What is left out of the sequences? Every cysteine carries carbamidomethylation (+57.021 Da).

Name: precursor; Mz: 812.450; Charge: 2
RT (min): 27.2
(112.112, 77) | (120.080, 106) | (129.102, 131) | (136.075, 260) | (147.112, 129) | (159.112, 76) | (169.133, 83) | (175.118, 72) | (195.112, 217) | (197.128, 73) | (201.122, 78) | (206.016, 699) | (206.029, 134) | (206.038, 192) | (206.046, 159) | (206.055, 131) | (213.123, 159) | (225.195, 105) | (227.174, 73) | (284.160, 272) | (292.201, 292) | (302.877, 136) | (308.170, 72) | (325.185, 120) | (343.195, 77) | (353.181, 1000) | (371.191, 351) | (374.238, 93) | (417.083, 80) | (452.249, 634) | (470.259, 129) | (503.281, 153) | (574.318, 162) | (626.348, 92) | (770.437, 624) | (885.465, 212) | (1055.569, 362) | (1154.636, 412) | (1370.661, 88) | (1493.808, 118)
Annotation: y1 147.112 | y3 374.238 | y4 503.281 | y5 574.318 | y7 770.437 | y8 885.465 | y10 1055.569 | y11 1154.636 | b2 213.123 | b3 284.160 | b4 371.191 | b5 470.259 | b7 626.348 | y1-H2O 129.102 | b2-H2O 195.112 | b4-H2O 353.181 | b5-H2O 452.249 | a4 343.195 | PV-CO internal 169.133 | PV internal 197.128
Match: [Acetyl]-LGASVVGIDPVAENIK
How sure: very likely
Modifications: acetylation on the N-terminus
Elemental formula: C72H122N18O24
Calculated monoisotopic mass: 1622.8879 Da
Matched intensity: 64%
Backbone bonds with an ion: 12 of 15
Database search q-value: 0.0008
From protein: Ubiquinone biosynthesis O-methyltransferase, mitochondrial (Coq3, Q8BMS4)
Organism: Mus musculus
Order taken from the database: L1-G2, P10-V11, N14-I15

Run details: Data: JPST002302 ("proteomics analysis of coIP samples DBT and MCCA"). Derived from Mus musculus. Conditions of this sample: genotype: wild type; treatment: anti-DBT antibody pull-down. Cleaved with trypsin. MS/MS on Q Exactive, fragmentation by HCD.